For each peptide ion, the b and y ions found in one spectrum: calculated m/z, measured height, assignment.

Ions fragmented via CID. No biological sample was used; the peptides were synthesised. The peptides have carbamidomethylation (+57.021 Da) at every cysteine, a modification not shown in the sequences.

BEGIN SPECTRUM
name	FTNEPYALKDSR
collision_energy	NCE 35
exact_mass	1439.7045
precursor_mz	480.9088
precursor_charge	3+
  1064.541|1 (b9)
  949.510|11 (y8)
  936.446|3 (b8)
  852.457|1 (y7)
  823.362|2 (b7)
  752.325|1 (b6)
  689.394|16 (y6)
  647.325|140 (y11(2+))
  633.804|1 (b11(2+))
  618.357|4 (y5)
  596.801|999 (y10(2+))
  590.288|69 (b10(2+))
  589.262|10 (b5)
  539.780|54 (y9(2+))
  532.774|1 (b9(2+))
  505.273|6 (y4)
  492.209|13 (b4)
  475.259|261 (y8(2+))
  377.178|8 (y3)
  363.166|5 (b3)
  345.201|15 (y6(2+))
  309.682|6 (y5(2+))
  262.151|173 (y2)
  253.140|1 (y4(2+))
  249.123|97 (b2)
  189.093|1 (y3(2+))
  175.119|3 (y1)
END SPECTRUM

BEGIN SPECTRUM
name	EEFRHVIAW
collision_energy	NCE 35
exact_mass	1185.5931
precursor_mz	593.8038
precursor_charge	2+
  1057.558|21 (y8)
  982.510|148 (b8)
  928.515|51 (y7)
  911.473|472 (b7)
  798.389|215 (b6)
  781.447|56 (y6)
  699.321|104 (b5)
  625.346|28 (y5)
  562.262|116 (b4)
  529.283|86 (y8(2+))
  491.759|999 (b8(2+))
  488.287|36 (y4)
  464.761|82 (y7(2+))
  456.240|360 (b7(2+))
  406.161|10 (b3)
  399.698|193 (b6(2+))
  389.218|93 (y3)
  350.164|25 (b5(2+))
  313.176|10 (y5(2+))
  276.134|288 (y2)
  259.092|8 (b2)
  205.097|234 (y1)
END SPECTRUM

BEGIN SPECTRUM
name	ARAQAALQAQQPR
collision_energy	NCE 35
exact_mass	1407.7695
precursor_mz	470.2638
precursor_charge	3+
  1009.554|5 (b10)
  911.506|1 (y8)
  881.495|31 (b9)
  840.469|33 (y7)
  810.458|68 (b8)
  727.385|282 (y6)
  682.399|191 (b7)
  669.373|1 (y12(2+))
  617.836|11 (b12(2+))
  599.326|535 (y5)
  591.323|1 (y11(2+))
  569.315|999 (b6)
  569.310|999 (b11(2+))
  528.289|494 (y4)
  505.281|297 (b10(2+))
  498.278|45 (b5)
  491.775|18 (y9(2+))
  456.257|27 (y8(2+))
  441.251|823 (b9(2+))
  427.241|68 (b4)
  420.738|170 (y7(2+))
  405.733|575 (b8(2+))
  400.230|272 (y3)
  364.196|260 (y6(2+))
  341.703|573 (b7(2+))
  300.167|102 (y5(2+))
  299.183|7 (b3)
  285.161|84 (b6(2+))
  272.172|429 (y2)
  264.648|49 (y4(2+))
  249.643|5 (b5(2+))
  228.146|4 (b2)
  214.124|1 (b4(2+))
  175.119|13 (y1)
END SPECTRUM

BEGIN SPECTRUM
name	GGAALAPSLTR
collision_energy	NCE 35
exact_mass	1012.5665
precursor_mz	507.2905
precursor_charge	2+
  899.531|1 (y9)
  839.462|10 (b10)
  828.494|18 (y8)
  757.457|209 (y7)
  738.414|12 (b9)
  644.373|629 (y6)
  625.330|7 (b8)
  573.336|999 (y5)
  538.298|16 (b7)
  478.780|5 (y10(2+))
  476.283|24 (y4)
  450.269|22 (y9(2+))
  441.246|820 (b6)
  414.751|23 (y8(2+))
  389.251|6 (y3)
  379.232|4 (y7(2+))
  370.208|388 (b5)
  287.171|3 (y5(2+))
  276.167|15 (y2)
  257.124|102 (b4)
  186.087|22 (b3)
  175.119|7 (y1)
END SPECTRUM

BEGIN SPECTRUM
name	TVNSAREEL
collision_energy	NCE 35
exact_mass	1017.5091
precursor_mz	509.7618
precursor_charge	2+
  917.469|3 (y8)
  887.422|100 (b8)
  818.400|999 (y7)
  758.379|40 (b7)
  704.357|162 (y6)
  629.337|36 (b6)
  617.325|92 (y5)
  546.288|79 (y4)
  473.235|14 (b5)
  459.238|18 (y8(2+))
  444.215|314 (b8(2+))
  409.704|176 (y7(2+))
  402.198|32 (b4)
  390.187|11 (y3)
  379.693|7 (b7(2+))
  352.682|2 (y6(2+))
  315.172|54 (b6(2+))
  315.166|54 (b3)
  309.166|1 (y5(2+))
  261.145|6 (y2)
  201.123|290 (b2)
END SPECTRUM

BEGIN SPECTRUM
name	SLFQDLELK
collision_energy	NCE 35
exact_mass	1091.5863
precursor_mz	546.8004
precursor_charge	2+
  1005.562|2 (y8)
  946.488|66 (b8)
  892.477|998 (y7)
  833.404|68 (b7)
  745.409|310 (y6)
  704.361|46 (b6)
  617.350|184 (y5)
  591.277|27 (b5)
  503.284|49 (y8(2+))
  502.324|51 (y4)
  476.250|36 (b4)
  446.742|999 (y7(2+))
  389.239|79 (y3)
  373.208|2 (y6(2+))
  348.192|77 (b3)
  309.179|1 (y5(2+))
  260.197|75 (y2)
  201.123|159 (b2)
END SPECTRUM

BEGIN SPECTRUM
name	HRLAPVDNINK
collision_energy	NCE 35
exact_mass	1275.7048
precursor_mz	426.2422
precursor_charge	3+
  1016.564|3 (b9)
  983.552|7 (y9)
  903.480|63 (b8)
  870.468|6 (y8)
  799.431|100 (y7)
  789.437|50 (b7)
  702.378|133 (y6)
  674.410|74 (b6)
  603.310|675 (y5)
  570.330|81 (y10(2+))
  565.807|999 (b10(2+))
  508.785|300 (b9(2+))
  492.280|28 (y9(2+))
  488.283|281 (y4)
  478.288|723 (b4)
  452.243|420 (b8(2+))
  435.738|6 (y8(2+))
  407.251|74 (b3)
  400.219|599 (y7(2+))
  395.222|704 (b7(2+))
  374.240|63 (y3)
  351.693|4 (y6(2+))
  337.708|479 (b6(2+))
  302.158|10 (y5(2+))
  294.167|81 (b2)
  288.174|890 (b5(2+))
  261.156|125 (y2)
  239.648|305 (b4(2+))
  204.129|58 (b3(2+))
  147.113|110 (y1)
  131.081|5 (y2(2+))
END SPECTRUM

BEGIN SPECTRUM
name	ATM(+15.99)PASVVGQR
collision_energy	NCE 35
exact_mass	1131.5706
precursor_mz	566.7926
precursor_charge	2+
  960.493|22 (y9)
  958.466|15 (b10)
  830.408|6 (b9)
  813.458|999 (y8)
  773.386|36 (b8)
  716.405|26 (y7)
  674.318|31 (b7)
  645.368|108 (y6)
  575.249|8 (b6)
  531.274|31 (y10(2+))
  488.217|62 (b5)
  480.750|501 (y9(2+))
  459.267|109 (y4)
  417.180|14 (b4)
  407.233|15 (y8(2+))
  360.199|93 (y3)
  358.706|3 (y7(2+))
  323.188|1 (y6(2+))
  320.127|73 (b3)
  303.178|11 (y2)
  279.672|1 (y5(2+))
  175.119|13 (y1)
  173.092|2 (b2)
END SPECTRUM